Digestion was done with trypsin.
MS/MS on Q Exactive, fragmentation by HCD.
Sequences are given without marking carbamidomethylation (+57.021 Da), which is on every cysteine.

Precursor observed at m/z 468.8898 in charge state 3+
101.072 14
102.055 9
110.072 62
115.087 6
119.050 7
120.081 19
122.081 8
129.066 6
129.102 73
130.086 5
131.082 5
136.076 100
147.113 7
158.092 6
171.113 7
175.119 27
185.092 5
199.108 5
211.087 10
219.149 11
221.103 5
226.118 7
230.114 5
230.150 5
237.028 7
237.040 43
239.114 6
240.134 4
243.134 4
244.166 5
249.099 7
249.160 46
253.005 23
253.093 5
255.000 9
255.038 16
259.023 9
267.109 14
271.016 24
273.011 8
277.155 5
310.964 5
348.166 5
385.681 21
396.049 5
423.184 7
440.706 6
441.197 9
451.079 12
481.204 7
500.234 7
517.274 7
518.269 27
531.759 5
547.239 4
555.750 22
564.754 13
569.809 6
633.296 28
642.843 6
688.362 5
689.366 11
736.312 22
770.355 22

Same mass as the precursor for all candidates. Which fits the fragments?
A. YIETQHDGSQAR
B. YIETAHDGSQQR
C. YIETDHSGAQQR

Answer A: YIETQHDGSQAR. b and y ions with a match: 8 for A, 5 for B and 4 for C.

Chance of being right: 99%
Peaks accounted for: 175.119 y(1) | 518.269 y(5) | 633.296 y(6) | 770.355 y(7) | 385.681 y(7)²⁺ | 500.234 y(9)²⁺ | 564.754 y(10)²⁺ | 277.155 b(2) | 158.092 y(1)-NH3 | 440.706 y(8)-H2O²⁺ | 441.197 y(8)-NH3²⁺ | 555.750 y(10)-H2O²⁺ | 249.160 a(2) | 230.114 internal TQ | 243.134 internal IE | 253.093 internal HD | 101.072 immonium Q | 102.055 immonium E | 110.072 immonium H | 136.076 immonium Y